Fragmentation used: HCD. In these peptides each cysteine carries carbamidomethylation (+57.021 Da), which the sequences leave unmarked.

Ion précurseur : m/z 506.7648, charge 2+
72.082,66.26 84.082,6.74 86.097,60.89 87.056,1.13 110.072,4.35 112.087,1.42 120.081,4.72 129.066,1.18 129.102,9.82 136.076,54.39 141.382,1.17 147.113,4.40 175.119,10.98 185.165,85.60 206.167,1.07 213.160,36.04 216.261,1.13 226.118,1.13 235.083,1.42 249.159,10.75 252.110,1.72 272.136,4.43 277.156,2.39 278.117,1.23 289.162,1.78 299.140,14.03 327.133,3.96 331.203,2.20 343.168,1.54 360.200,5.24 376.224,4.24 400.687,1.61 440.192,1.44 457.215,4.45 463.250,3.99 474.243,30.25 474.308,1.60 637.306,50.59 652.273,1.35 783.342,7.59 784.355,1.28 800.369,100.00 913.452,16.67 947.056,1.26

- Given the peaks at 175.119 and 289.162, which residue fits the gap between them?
  Spacing 114.043 -> asparagine (N), residue mass 114.043.

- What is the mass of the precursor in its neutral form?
  First m/z − 1.00728, then × 2: 1011.515 Da.

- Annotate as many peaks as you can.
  [(175.119, "y1"), (289.162, "y2"), (360.200, "y3"), (474.243, "y4"), (637.306, "y5"), (800.369, "y6"), (400.687, "y6^2+"), (913.452, "y7"), (213.160, "b2"), (376.224, "b3"), (272.136, "y2-17"), (457.215, "y4-17"), (783.342, "y6-17"), (185.165, "a2"), (249.159, "internal-LY-28"), (277.156, "internal-LY"), (299.140, "internal-YY-28"), (327.133, "internal-YY"), (72.082, "immonium V"), (86.097, "immonium L/I"), (87.056, "immonium N"), (112.087, "immonium R-17"), (136.076, "immonium Y")]

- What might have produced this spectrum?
  VLYYNANR
Estimated confidence: confident

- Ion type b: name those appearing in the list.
  b2 and b3.

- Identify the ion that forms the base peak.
  You are looking at y6 at m/z 800.369, which corresponds to the last 6 residues (YYNANR), charge 1+.

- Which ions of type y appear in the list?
  y1, y2, y3, y4, y5, y6 and y7.

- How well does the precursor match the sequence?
  The theoretical value, m/z 506.7642, yields a relative error of +1.3 ppm.